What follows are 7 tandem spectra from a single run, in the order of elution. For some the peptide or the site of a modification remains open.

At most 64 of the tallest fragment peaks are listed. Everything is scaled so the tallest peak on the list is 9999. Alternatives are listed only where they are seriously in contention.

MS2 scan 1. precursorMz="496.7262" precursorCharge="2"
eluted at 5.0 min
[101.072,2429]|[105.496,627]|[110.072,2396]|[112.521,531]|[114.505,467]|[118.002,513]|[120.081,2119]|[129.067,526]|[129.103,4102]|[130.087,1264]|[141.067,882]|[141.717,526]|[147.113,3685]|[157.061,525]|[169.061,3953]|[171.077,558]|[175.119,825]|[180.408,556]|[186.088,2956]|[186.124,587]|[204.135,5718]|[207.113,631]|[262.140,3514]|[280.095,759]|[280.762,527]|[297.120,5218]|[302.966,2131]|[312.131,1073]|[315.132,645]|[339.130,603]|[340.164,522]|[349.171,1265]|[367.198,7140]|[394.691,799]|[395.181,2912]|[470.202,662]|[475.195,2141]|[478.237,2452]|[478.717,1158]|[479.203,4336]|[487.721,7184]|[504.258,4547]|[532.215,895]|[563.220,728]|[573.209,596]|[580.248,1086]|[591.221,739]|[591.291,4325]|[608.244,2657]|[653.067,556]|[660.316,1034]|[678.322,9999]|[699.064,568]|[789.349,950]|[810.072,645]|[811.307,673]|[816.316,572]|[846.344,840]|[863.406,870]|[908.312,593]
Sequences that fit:
- Q(+0.98)GQSSHYGK: fairly high
- QGQ(+0.98)SSHYGK: very low
The site of the modification is ambiguous.
Fragment matches, assuming the first:
[101.072,2429] = imm Q|[105.496,627] = unknown|[110.072,2396] = imm H|[112.521,531] = unknown|[114.505,467] = unknown|[118.002,513] = unknown|[120.081,2119] = unknown|[129.067,526] = unknown|[129.103,4102] = y1-H2O+|[130.087,1264] = y1-NH3+|[141.067,882] = unknown|[141.717,526] = unknown|[147.113,3685] = y1+|[157.061,525] = unknown|[169.061,3953] = b2-H2O+|[171.077,558] = unknown|[175.119,825] = unknown|[180.408,556] = unknown|[186.088,2956] = int(GQ)|[186.124,587] = y2-H2O+|[204.135,5718] = y2+|[207.113,631] = unknown|[262.140,3514] = unknown|[280.095,759] = unknown|[280.762,527] = unknown|[297.120,5218] = b3-H2O+|[302.966,2131] = unknown|[312.131,1073] = int(SSH)|[315.132,645] = b3+|[339.130,603] = unknown|[340.164,522] = unknown|[349.171,1265] = unknown|[367.198,7140] = y3+|[394.691,799] = y7-H2O++|[395.181,2912] = y7-NH3++|[470.202,662] = unknown|[475.195,2141] = int(SSHY)|[478.237,2452] = unknown|[478.717,1158] = unknown|[479.203,4336] = unknown|[487.721,7184] = precursor-H2O++|[504.258,4547] = y4+|[532.215,895] = unknown|[563.220,728] = unknown|[573.209,596] = unknown|[580.248,1086] = unknown|[591.221,739] = unknown|[591.291,4325] = y5+|[608.244,2657] = b6-H2O+|[653.067,556] = unknown|[660.316,1034] = y6-H2O+|[678.322,9999] = y6+|[699.064,568] = unknown|[789.349,950] = y7-NH3+|[810.072,645] = unknown|[811.307,673] = unknown|[816.316,572] = unknown|[846.344,840] = b8+|[863.406,870] = y8+|[908.312,593] = unknown

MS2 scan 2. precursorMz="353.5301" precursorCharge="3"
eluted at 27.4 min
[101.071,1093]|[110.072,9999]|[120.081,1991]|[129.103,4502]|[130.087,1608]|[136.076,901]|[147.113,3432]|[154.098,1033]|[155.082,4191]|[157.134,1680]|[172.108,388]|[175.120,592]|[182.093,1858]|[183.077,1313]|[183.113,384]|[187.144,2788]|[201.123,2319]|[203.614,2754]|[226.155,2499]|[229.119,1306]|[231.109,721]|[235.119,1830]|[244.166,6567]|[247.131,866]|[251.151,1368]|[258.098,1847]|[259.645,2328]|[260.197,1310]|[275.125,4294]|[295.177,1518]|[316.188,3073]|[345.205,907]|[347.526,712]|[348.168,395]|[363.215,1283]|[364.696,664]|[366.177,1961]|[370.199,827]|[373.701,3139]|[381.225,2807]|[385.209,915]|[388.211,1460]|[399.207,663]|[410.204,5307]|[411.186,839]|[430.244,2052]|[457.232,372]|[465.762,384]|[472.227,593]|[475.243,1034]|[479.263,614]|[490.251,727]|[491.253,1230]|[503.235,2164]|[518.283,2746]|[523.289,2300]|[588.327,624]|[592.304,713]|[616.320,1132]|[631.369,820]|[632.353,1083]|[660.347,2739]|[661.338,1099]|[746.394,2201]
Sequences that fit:
- QALDLHHPK: high
Fragment matches:
[101.071,1093] = a1+|[110.072,9999] = imm H|[120.081,1991] = unknown|[129.103,4502] = y1-H2O+|[130.087,1608] = y1-NH3+|[136.076,901] = unknown|[147.113,3432] = y1+|[154.098,1033] = unknown|[155.082,4191] = unknown|[157.134,1680] = unknown|[172.108,388] = a2+|[175.120,592] = unknown|[182.093,1858] = b2-H2O+|[183.077,1313] = b2-NH3+|[183.113,384] = unknown|[187.144,2788] = unknown|[201.123,2319] = int(LD-CO)|[203.614,2754] = unknown|[226.155,2499] = y2-H2O+|[229.119,1306] = int(LD)|[231.109,721] = unknown|[235.119,1830] = int(HP)|[244.166,6567] = y2+|[247.131,866] = int(HH-CO)|[251.151,1368] = int(LH)|[258.098,1847] = unknown|[259.645,2328] = y4++|[260.197,1310] = unknown|[275.125,4294] = int(HH)|[295.177,1518] = b3-H2O+|[316.188,3073] = y5++|[345.205,907] = unknown|[347.526,712] = precursor-H2O+++|[348.168,395] = unknown|[363.215,1283] = y3-H2O+|[364.696,664] = y6-H2O++|[366.177,1961] = int(DLH)|[370.199,827] = unknown|[373.701,3139] = y6++|[381.225,2807] = y3+|[385.209,915] = unknown|[388.211,1460] = int(LHH)|[399.207,663] = b7-H2O++|[410.204,5307] = b4-H2O+|[411.186,839] = b4-NH3+|[430.244,2052] = y7++|[457.232,372] = unknown|[465.762,384] = y8++|[472.227,593] = unknown|[475.243,1034] = unknown|[479.263,614] = int(LDLH)|[490.251,727] = unknown|[491.253,1230] = unknown|[503.235,2164] = int(DLHH)|[518.283,2746] = y4+|[523.289,2300] = b5-H2O+|[588.327,624] = unknown|[592.304,713] = unknown|[616.320,1132] = unknown|[631.369,820] = y5+|[632.353,1083] = unknown|[660.347,2739] = b6-H2O+|[661.338,1099] = unknown|[746.394,2201] = y6+

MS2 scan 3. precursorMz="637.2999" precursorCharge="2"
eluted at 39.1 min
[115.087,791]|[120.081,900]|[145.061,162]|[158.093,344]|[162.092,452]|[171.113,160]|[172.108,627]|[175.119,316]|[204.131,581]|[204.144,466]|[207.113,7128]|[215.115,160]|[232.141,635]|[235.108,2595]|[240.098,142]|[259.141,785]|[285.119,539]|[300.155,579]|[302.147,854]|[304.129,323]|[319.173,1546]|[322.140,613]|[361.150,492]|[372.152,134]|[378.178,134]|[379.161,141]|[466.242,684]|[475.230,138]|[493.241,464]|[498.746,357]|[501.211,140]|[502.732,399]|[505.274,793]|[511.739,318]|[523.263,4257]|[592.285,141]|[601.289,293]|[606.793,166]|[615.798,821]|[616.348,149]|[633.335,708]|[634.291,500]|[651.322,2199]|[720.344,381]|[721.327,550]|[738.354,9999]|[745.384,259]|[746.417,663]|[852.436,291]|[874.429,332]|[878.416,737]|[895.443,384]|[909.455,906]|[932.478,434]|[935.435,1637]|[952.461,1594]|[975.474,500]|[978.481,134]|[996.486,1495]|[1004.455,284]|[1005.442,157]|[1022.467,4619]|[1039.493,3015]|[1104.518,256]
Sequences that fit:
- SFSGR(+0.98)SQGFSGR: high
Fragment matches:
[115.087,791] = unknown|[120.081,900] = imm F|[145.061,162] = int(SG)|[158.093,344] = y1-NH3+|[162.092,452] = unknown|[171.113,160] = unknown|[172.108,627] = unknown|[175.119,316] = y1+|[204.131,581] = unknown|[204.144,466] = unknown|[207.113,7128] = a2+|[215.115,160] = y2-NH3+|[232.141,635] = y2+|[235.108,2595] = b2+|[240.098,142] = unknown|[259.141,785] = unknown|[285.119,539] = unknown|[300.155,579] = unknown|[302.147,854] = y3-NH3+|[304.129,323] = b3-H2O+|[319.173,1546] = y3+|[322.140,613] = b3+|[361.150,492] = b4-H2O+|[372.152,134] = unknown|[378.178,134] = unknown|[379.161,141] = b4+|[466.242,684] = y4+|[475.230,138] = unknown|[493.241,464] = unknown|[498.746,357] = unknown|[501.211,140] = unknown|[502.732,399] = unknown|[505.274,793] = unknown|[511.739,318] = y10-NH3++|[523.263,4257] = y5+|[592.285,141] = unknown|[601.289,293] = unknown|[606.793,166] = unknown|[615.798,821] = unknown|[616.348,149] = unknown|[633.335,708] = unknown|[634.291,500] = y6-NH3+|[651.322,2199] = y6+|[720.344,381] = y7-H2O+|[721.327,550] = y7-NH3+|[738.354,9999] = y7+|[745.384,259] = unknown|[746.417,663] = unknown|[852.436,291] = unknown|[874.429,332] = unknown|[878.416,737] = y8-NH3+|[895.443,384] = y8+|[909.455,906] = unknown|[932.478,434] = unknown|[935.435,1637] = y9-NH3+|[952.461,1594] = y9+|[975.474,500] = unknown|[978.481,134] = unknown|[996.486,1495] = unknown|[1004.455,284] = unknown|[1005.442,157] = unknown|[1022.467,4619] = y10-NH3+|[1039.493,3015] = y10+|[1104.518,256] = unknown

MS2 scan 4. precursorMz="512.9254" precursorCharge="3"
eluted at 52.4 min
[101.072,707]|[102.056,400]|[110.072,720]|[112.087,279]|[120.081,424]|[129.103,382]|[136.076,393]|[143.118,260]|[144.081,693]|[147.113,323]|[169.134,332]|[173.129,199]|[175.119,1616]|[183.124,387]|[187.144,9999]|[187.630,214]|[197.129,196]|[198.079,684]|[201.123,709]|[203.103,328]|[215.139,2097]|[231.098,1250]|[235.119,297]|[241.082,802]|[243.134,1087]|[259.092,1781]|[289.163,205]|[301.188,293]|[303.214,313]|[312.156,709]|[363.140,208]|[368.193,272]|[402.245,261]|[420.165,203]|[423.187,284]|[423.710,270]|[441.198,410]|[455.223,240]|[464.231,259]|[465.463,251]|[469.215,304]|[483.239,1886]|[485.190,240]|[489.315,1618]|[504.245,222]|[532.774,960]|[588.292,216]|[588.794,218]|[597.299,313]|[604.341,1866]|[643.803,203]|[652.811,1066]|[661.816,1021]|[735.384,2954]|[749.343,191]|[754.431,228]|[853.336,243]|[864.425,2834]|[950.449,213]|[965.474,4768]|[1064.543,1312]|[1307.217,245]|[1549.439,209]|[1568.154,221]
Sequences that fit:
- TLQ(+0.98)EVTEMDSVKR: high
Fragment matches:
[101.072,707] = unknown|[102.056,400] = imm E|[110.072,720] = unknown|[112.087,279] = imm R-NH3|[120.081,424] = unknown|[129.103,382] = unknown|[136.076,393] = unknown|[143.118,260] = unknown|[144.081,693] = unknown|[147.113,323] = unknown|[169.134,332] = unknown|[173.129,199] = int(VT-CO)|[175.119,1616] = y1+|[183.124,387] = unknown|[187.144,9999] = a2+|[187.630,214] = unknown|[197.129,196] = b2-H2O+|[198.079,684] = unknown|[201.123,709] = int(VT)|[203.103,328] = int(TE-CO)|[215.139,2097] = b2+|[231.098,1250] = int(TE)|[235.119,297] = unknown|[241.082,802] = int(Q(+0.98)E-H2O)|[243.134,1087] = int(LQ(+0.98))|[259.092,1781] = int(Q(+0.98)E)|[289.163,205] = unknown|[301.188,293] = unknown|[303.214,313] = y2+|[312.156,709] = unknown|[363.140,208] = unknown|[368.193,272] = y6++|[402.245,261] = unknown|[420.165,203] = unknown|[423.187,284] = unknown|[423.710,270] = y7-H2O++|[441.198,410] = unknown|[455.223,240] = unknown|[464.231,259] = unknown|[465.463,251] = unknown|[469.215,304] = unknown|[483.239,1886] = y8++|[485.190,240] = unknown|[489.315,1618] = y4+|[504.245,222] = unknown|[532.774,960] = y9++|[588.292,216] = y10-H2O++|[588.794,218] = y10-H2O++ isotope|[597.299,313] = y10++|[604.341,1866] = y5+|[643.803,203] = unknown|[652.811,1066] = y11-H2O++|[661.816,1021] = y11++|[735.384,2954] = y6+|[749.343,191] = unknown|[754.431,228] = unknown|[853.336,243] = unknown|[864.425,2834] = y7+|[950.449,213] = unknown|[965.474,4768] = y8+|[1064.543,1312] = y9+|[1307.217,245] = unknown|[1549.439,209] = unknown|[1568.154,221] = unknown

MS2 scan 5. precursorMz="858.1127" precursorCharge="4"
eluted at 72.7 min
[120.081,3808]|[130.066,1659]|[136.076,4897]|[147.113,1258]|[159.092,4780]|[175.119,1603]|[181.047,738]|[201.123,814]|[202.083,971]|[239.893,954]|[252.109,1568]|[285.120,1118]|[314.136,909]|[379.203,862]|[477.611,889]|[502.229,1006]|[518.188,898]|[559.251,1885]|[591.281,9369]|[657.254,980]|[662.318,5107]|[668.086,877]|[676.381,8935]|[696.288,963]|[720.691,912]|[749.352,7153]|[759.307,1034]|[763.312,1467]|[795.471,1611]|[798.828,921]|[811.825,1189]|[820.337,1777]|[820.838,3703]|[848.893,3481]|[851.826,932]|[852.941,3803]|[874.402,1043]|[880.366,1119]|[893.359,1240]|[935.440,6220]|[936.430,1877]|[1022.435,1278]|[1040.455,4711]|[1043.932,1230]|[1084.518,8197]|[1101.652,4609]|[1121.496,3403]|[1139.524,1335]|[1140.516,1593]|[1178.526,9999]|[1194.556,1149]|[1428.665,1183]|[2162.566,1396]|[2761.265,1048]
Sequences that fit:
- NHMEN(+0.98)GGDHRYVNNYTNSFGGEWSAPDTMK: medium
- NHMENGGDHRYVN(+0.98)NYTNSFGGEWSAPDTMK: very low
The site of the modification is ambiguous.
Fragment matches, assuming the first:
[120.081,3808] = imm F|[130.066,1659] = unknown|[136.076,4897] = imm Y|[147.113,1258] = y1+|[159.092,4780] = imm W|[175.119,1603] = unknown|[181.047,738] = unknown|[201.123,814] = unknown|[202.083,971] = int(NS)|[239.893,954] = unknown|[252.109,1568] = b2+|[285.120,1118] = unknown|[314.136,909] = int(PDT)|[379.203,862] = y3+|[477.611,889] = unknown|[502.229,1006] = unknown|[518.188,898] = unknown|[559.251,1885] = unknown|[591.281,9369] = y5+|[657.254,980] = unknown|[662.318,5107] = y6+|[668.086,877] = unknown|[676.381,8935] = unknown|[696.288,963] = unknown|[720.691,912] = unknown|[749.352,7153] = y7+|[759.307,1034] = unknown|[763.312,1467] = b13++|[795.471,1611] = unknown|[798.828,921] = unknown|[811.825,1189] = b14-NH3++|[820.337,1777] = b14++|[820.838,3703] = unknown|[848.893,3481] = unknown|[851.826,932] = unknown|[852.941,3803] = unknown|[874.402,1043] = unknown|[880.366,1119] = unknown|[893.359,1240] = b15-NH3++|[935.440,6220] = y8+|[936.430,1877] = unknown|[1022.435,1278] = unknown|[1040.455,4711] = unknown|[1043.932,1230] = b18-H2O++|[1084.518,8197] = unknown|[1101.652,4609] = unknown|[1121.496,3403] = y10+|[1139.524,1335] = unknown|[1140.516,1593] = unknown|[1178.526,9999] = y11+|[1194.556,1149] = unknown|[1428.665,1183] = unknown|[2162.566,1396] = unknown|[2761.265,1048] = unknown

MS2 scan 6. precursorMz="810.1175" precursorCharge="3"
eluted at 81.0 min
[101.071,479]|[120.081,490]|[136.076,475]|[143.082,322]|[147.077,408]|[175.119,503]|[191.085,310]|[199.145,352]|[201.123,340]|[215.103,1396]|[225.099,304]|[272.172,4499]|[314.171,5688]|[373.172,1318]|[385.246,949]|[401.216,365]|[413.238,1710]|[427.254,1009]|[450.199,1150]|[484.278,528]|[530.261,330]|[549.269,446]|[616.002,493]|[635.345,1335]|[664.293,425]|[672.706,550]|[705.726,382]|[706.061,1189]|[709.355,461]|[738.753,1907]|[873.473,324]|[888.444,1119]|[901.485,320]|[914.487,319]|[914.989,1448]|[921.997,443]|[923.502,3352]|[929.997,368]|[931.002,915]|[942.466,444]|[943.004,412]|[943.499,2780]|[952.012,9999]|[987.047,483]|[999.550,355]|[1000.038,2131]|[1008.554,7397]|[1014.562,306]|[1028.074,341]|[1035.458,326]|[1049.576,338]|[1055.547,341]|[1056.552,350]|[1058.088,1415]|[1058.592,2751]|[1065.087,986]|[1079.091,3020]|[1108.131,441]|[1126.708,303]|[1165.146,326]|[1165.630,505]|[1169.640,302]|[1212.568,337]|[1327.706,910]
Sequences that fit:
- VDVVLGPIQLQTPPRREEEPR: high
Fragment matches:
[101.071,479] = imm Q|[120.081,490] = unknown|[136.076,475] = unknown|[143.082,322] = unknown|[147.077,408] = unknown|[175.119,503] = y1+|[191.085,310] = unknown|[199.145,352] = int(VV)|[201.123,340] = unknown|[215.103,1396] = b2+|[225.099,304] = unknown|[272.172,4499] = y2+|[314.171,5688] = b3+|[373.172,1318] = unknown|[385.246,949] = a4+|[401.216,365] = y3+|[413.238,1710] = b4+|[427.254,1009] = int(DVVL)|[450.199,1150] = unknown|[484.278,528] = unknown|[530.261,330] = y4+|[549.269,446] = unknown|[616.002,493] = unknown|[635.345,1335] = unknown|[664.293,425] = unknown|[672.706,550] = unknown|[705.726,382] = y18+++|[706.061,1189] = unknown|[709.355,461] = unknown|[738.753,1907] = y19+++|[873.473,324] = unknown|[888.444,1119] = unknown|[901.485,320] = unknown|[914.487,319] = unknown|[914.989,1448] = y15-NH3++|[921.997,443] = unknown|[923.502,3352] = y15++|[929.997,368] = unknown|[931.002,915] = unknown|[942.466,444] = unknown|[943.004,412] = y16-H2O++|[943.499,2780] = y16-NH3++|[952.012,9999] = y16++|[987.047,483] = unknown|[999.550,355] = y17-H2O++|[1000.038,2131] = y17-NH3++|[1008.554,7397] = y17++|[1014.562,306] = b18++|[1028.074,341] = unknown|[1035.458,326] = unknown|[1049.576,338] = y18-NH3++|[1055.547,341] = unknown|[1056.552,350] = unknown|[1058.088,1415] = y18++|[1058.592,2751] = y18++ isotope|[1065.087,986] = unknown|[1079.091,3020] = b19++|[1108.131,441] = unknown|[1126.708,303] = unknown|[1165.146,326] = y20++|[1165.630,505] = unknown|[1169.640,302] = unknown|[1212.568,337] = unknown|[1327.706,910] = unknown

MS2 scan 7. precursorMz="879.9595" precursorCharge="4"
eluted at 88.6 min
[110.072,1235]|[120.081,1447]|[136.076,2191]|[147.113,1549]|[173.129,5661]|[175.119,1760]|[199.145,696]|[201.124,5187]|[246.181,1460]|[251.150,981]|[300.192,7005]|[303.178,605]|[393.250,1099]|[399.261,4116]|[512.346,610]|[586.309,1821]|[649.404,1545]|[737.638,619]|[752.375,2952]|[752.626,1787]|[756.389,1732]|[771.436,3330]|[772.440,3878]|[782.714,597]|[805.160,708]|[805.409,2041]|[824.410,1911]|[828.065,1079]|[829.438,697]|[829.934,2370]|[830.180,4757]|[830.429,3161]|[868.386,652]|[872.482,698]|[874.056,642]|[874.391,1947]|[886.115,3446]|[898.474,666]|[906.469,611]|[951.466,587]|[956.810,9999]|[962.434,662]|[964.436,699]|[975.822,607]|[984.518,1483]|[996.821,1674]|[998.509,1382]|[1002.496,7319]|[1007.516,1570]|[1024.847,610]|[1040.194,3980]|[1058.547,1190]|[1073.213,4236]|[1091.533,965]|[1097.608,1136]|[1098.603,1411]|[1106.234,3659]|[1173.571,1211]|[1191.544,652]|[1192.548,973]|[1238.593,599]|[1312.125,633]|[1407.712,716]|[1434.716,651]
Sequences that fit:
- SIVVIHPDTGRELSPEEAHRAGLIDWNMFVK: fairly high
Fragment matches:
[110.072,1235] = imm H|[120.081,1447] = imm F|[136.076,2191] = unknown|[147.113,1549] = y1+|[173.129,5661] = a2+|[175.119,1760] = unknown|[199.145,696] = int(VV)|[201.124,5187] = b2+|[246.181,1460] = y2+|[251.150,981] = int(IH)|[300.192,7005] = b3+|[303.178,605] = unknown|[393.250,1099] = y3+|[399.261,4116] = b4+|[512.346,610] = b5+|[586.309,1821] = unknown|[649.404,1545] = b6+|[737.638,619] = unknown|[752.375,2952] = unknown|[752.626,1787] = unknown|[756.389,1732] = unknown|[771.436,3330] = unknown|[772.440,3878] = unknown|[782.714,597] = unknown|[805.160,708] = y28++++|[805.409,2041] = y28++++ isotope|[824.410,1911] = y6+|[828.065,1079] = unknown|[829.438,697] = y14++|[829.934,2370] = y29++++|[830.180,4757] = y29++++ isotope|[830.429,3161] = y29++++ 2nd isotope|[868.386,652] = unknown|[872.482,698] = unknown|[874.056,642] = unknown|[874.391,1947] = unknown|[886.115,3446] = y23+++|[898.474,666] = b25+++|[906.469,611] = unknown|[951.466,587] = unknown|[956.810,9999] = y25+++|[962.434,662] = unknown|[964.436,699] = unknown|[975.822,607] = unknown|[984.518,1483] = unknown|[996.821,1674] = unknown|[998.509,1382] = b27+++|[1002.496,7319] = y26+++|[1007.516,1570] = unknown|[1024.847,610] = unknown|[1040.194,3980] = y27+++|[1058.547,1190] = unknown|[1073.213,4236] = y28+++|[1091.533,965] = unknown|[1097.608,1136] = unknown|[1098.603,1411] = unknown|[1106.234,3659] = y29+++|[1173.571,1211] = unknown|[1191.544,652] = unknown|[1192.548,973] = unknown|[1238.593,599] = unknown|[1312.125,633] = unknown|[1407.712,716] = unknown|[1434.716,651] = y25++

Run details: The specimen is from Homo sapiens. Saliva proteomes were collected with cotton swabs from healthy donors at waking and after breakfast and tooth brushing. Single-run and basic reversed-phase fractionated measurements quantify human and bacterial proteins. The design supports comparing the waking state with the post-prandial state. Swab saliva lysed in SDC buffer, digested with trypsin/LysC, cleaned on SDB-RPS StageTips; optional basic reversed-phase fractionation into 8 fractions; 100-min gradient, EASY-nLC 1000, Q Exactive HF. Sample details: material: saliva; clinical group: healthy. Digestion of the proteins employed trypsin. Fragmented using HCD.